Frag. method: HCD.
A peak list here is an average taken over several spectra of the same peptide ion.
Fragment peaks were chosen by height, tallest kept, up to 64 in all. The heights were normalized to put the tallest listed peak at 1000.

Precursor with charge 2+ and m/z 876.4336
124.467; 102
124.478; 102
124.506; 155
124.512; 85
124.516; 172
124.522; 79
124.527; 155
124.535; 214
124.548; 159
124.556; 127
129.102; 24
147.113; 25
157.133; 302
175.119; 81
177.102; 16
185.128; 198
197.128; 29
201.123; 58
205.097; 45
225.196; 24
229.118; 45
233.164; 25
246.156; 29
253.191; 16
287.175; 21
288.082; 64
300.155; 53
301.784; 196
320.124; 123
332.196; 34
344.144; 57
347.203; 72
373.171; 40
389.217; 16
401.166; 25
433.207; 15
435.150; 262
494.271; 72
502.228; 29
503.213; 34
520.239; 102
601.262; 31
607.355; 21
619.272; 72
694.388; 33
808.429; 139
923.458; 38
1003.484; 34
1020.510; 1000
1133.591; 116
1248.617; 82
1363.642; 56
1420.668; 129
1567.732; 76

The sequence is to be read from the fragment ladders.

The precursor appears at m/z 876.4336 with charge 2+; its neutral mass is 1750.853 Da.

y series, reading in from the C-terminus, initial value water plus a proton (19.018):
y1 175.119: +156.101 = R
y2 246.156: +71.037 = A
y3 347.203: +101.047 = T
y4 494.271: +147.068 = F
y5 607.355: +113.084 = L/I
y6 694.388: +87.033 = S
y7 808.429: +114.041 = N
y8 923.458: +115.029 = D
y9 1020.510: +97.052 = P
y10 1133.591: +113.081 = L/I
y11 1248.617: +115.026 = D
y12 1363.642: +115.025 = D
y13 1420.668: +57.026 = G
y14 1567.732: +147.064 = F
Going from the last y ion to the whole peptide (MH+): 184.13 = a gap that may be A + L/I (this step gives no order)

b ladder (N-terminus first), start = proton (1.007):
b2 185.128: +184.121 = a gap that may be A + L/I (this step gives no order)
b3 332.196: +147.068 = F
b4 389.217: +57.021 = G
b6 619.272: +230.055 = possibly D + D

What the steps support is {184.121}FGDDLPDNSLFTAR; they leave the rest open. L is written for L/I.

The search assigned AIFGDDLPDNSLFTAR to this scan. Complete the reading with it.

The gap of 184.121 is AI, calculated 184.121.
Its calculated mass is 1750.853 Da, and the precursor gives 1750.853.

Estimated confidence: 0.99
Fragment annotation: 175.119 [y(1)] | 246.156 [y(2)] | 347.203 [y(3)] | 494.271 [y(4)] | 607.355 [y(5)] | 694.388 [y(6)] | 808.429 [y(7)] | 923.458 [y(8)] | 1020.510 [y(9)] | 1133.591 [y(10)] | 1248.617 [y(11)] | 1363.642 [y(12)] | 1420.668 [y(13)] | 1567.732 [y(14)] | 185.128 [b(2)] | 332.196 [b(3)] | 389.217 [b(4)] | 619.272 [b(6)] | 1003.484 [y(9)-NH3] | 601.262 [b(6)-H2O] | 157.133 [a(2)] | 177.102 [internal FG-CO] | 201.123 [internal SL] | 205.097 [internal FG] | 229.118 [internal DL] | 288.082 [internal GDD] | 320.124 [internal FGD] | 344.144 [internal DDL] | 401.166 [internal GDDL] | 433.207 [internal IFGD] | 435.150 [internal FGDD]